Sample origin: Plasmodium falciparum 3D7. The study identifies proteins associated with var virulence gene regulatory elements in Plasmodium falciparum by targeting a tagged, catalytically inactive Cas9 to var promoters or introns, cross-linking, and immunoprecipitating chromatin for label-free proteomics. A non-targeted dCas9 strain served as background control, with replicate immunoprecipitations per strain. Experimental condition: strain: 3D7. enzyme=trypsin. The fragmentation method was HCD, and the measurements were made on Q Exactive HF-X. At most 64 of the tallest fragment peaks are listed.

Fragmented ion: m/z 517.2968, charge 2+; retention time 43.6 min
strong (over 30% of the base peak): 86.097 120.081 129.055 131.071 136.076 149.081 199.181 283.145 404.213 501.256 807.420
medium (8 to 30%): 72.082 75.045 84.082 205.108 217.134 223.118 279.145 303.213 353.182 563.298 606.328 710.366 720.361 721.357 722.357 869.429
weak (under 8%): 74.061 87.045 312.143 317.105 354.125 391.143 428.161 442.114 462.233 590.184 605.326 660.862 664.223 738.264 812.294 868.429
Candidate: LLPFMEKR
Confidence in the match: 0.95
Other possibilities: -
Modifications: none
Chemical formula: C48H80N12O11S
Calculated mass: 1032.5790 Da
Precursor error: +0.0 ppm
Explained intensity: 32%
Cleavages seen: 4 of 7
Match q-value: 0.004
Protein match: 40S ribosomal protein S6 (PF3D7_1342000, Q8IDR9)
Protein positions: 24-31
Precursor neutral mass: 1032.579 Da
Explained peaks: 303.213 (y2) | 563.298 (y4) | 710.366 (y5) | 807.420 (y6) | 404.213 (y6²⁺) | 199.181 (a2) | 84.082 (immonium K-NH3) | 86.097 (immonium L/I) | 120.081 (immonium F)